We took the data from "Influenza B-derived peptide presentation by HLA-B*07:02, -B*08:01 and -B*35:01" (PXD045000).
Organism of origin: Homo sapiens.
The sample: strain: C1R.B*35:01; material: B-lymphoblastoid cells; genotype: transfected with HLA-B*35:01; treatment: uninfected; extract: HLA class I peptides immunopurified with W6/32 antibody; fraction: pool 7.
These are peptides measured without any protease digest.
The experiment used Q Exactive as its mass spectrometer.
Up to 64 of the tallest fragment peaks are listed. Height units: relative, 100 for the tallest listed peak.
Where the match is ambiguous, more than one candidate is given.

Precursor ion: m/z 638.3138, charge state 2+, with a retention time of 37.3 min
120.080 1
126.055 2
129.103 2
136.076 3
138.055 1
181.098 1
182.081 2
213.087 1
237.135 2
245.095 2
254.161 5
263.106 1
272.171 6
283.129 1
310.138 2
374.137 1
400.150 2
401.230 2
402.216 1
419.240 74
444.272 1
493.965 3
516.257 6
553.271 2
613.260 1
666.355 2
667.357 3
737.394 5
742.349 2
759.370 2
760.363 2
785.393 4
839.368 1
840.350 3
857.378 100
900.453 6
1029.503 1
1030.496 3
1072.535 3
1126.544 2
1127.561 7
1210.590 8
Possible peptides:
- FPRDPEDPRF (0.90)
Chemical formula: C58H82N16O17 | Mass error: +6.8 ppm | Share of listed intensity explained: 72% | Protein: pre-mRNA 3' end processing protein WDR33 (WDR33, Q9C0J8) | Protein's organism: Homo sapiens
Peak labels:
imm. F: 120.080
internal-DP: 213.087
internal-PR: 254.161
b3: 401.230
y3-NH3: 402.216
y3: 419.240
b4: 516.257
b6: 742.349
y6: 760.363
b7-H2O: 839.368
b7-NH3: 840.350
b7: 857.378